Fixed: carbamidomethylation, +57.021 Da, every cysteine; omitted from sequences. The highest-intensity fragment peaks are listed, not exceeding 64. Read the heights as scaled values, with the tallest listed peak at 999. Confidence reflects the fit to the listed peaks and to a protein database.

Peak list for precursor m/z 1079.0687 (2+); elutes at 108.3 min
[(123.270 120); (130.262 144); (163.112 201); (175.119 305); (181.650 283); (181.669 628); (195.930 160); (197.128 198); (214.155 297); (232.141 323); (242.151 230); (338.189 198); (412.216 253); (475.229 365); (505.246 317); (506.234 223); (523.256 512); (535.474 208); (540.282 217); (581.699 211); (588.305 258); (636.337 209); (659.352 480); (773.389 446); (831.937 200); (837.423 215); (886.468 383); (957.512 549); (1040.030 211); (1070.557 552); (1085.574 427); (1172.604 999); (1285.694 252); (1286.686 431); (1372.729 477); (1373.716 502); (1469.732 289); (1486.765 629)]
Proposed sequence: QINTTLNSLSQALNALNEGR
Chance of being right: 0.99
Formula: C89H153N29O33 | Explained intensity: 59% | Cleavages seen: 14 of 19 | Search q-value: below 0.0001 | Protein: Mce-family protein Mce1D (mce1D, O07416) | Precursor neutral mass: 2156.123 Da | Order taken from the database: Q1-I2, N3-L6, N17-E18
Identified fragments:
[(123.270 120) "?"; (130.262 144) "?"; (163.112 201) "?"; (175.119 305) "y_1"; (181.650 283) "?"; (181.669 628) "?"; (195.930 160) "?"; (197.128 198) "?"; (214.155 297) "a_2"; (232.141 323) "y_2"; (242.151 230) "b_2"; (338.189 198) "b_3-H2O"; (412.216 253) "?"; (475.229 365) "y_4"; (505.246 317) "?"; (506.234 223) "?"; (523.256 512) "?"; (535.474 208) "?"; (540.282 217) "b_5-H2O"; (581.699 211) "?"; (588.305 258) "y_5"; (636.337 209) "?"; (659.352 480) "y_6"; (773.389 446) "y_7"; (831.937 200) "?"; (837.423 215) "?"; (886.468 383) "y_8"; (957.512 549) "y_9"; (1040.030 211) "?"; (1070.557 552) "parent-NH3++"; (1085.574 427) "y_10"; (1172.604 999) "y_11"; (1285.694 252) "y_12"; (1286.686 431) "?"; (1372.729 477) "y_13"; (1373.716 502) "?"; (1469.732 289) "y_14-NH3"; (1486.765 629) "y_14"]

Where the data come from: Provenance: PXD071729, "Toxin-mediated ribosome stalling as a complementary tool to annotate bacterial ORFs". Sample from Mycobacterium tuberculosis H37Rv. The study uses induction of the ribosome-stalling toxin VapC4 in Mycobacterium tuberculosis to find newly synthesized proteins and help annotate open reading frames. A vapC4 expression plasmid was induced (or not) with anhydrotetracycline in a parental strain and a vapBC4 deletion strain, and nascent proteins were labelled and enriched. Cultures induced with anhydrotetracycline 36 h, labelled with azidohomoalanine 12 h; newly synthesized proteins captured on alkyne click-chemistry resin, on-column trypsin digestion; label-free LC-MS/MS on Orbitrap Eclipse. The digesting enzyme was trypsin. The mass spectrometer was Orbitrap Eclipse.